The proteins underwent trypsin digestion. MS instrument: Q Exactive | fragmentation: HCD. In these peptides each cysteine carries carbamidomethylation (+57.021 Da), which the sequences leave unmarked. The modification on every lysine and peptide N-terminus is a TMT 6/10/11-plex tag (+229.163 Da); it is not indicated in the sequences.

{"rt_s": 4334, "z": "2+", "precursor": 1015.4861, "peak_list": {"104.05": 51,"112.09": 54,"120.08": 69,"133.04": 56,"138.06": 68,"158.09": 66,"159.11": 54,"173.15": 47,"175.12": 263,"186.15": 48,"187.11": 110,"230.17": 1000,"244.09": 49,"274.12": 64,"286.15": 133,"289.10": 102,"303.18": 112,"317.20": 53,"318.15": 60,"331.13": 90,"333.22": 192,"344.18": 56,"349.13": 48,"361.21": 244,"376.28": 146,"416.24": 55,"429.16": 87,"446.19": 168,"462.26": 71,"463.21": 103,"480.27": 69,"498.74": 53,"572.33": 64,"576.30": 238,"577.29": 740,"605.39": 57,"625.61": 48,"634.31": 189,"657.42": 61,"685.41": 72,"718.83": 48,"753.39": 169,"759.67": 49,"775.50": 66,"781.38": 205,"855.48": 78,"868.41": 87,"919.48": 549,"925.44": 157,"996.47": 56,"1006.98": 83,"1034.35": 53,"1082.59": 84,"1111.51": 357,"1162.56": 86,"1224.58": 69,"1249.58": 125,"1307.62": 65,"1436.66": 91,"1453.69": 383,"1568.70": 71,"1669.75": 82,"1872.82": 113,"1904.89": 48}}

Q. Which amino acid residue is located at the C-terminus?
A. R = arginine.

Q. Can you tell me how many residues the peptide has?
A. 16 amino acid residues.

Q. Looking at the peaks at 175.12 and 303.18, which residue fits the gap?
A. The gap is 128.06, which matches glutamine (Q), residue mass 128.06.

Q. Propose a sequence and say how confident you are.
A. MTN[+0.9840]GFSGADLTEICQR, probability 0.99

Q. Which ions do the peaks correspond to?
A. 104.05: Imm-M; 112.09: Imm-R-NH3; 120.08: Imm-F; 133.04: Imm-C(cam); 158.09: y1-NH3; 175.12: y1; 230.17: tag ion; 244.09: internal-GAD; 274.12: internal-IC; 286.15: y2-NH3; 289.10: internal-CQ; 303.18: y2; 331.13: internal-SGAD; 333.22: a1; 344.18: internal-LTE; 361.21: b1; 446.19: y3-NH3; 462.26: b2; 463.21: y3; 576.30: y4; 577.29: b3; 634.31: b4; 718.83: y13-NH3^2; 753.39: a5; 781.38: b5; 868.41: b6; 919.48: y7; 925.44: b7; 996.47: b8; 1006.98: precursor-NH3^2; 1111.51: b9; 1162.56: y10; 1224.58: b10; 1249.58: y11; 1307.62: b11-H2O; 1436.66: b12-H2O; 1453.69: y13; 1568.70: y14; 1669.75: y15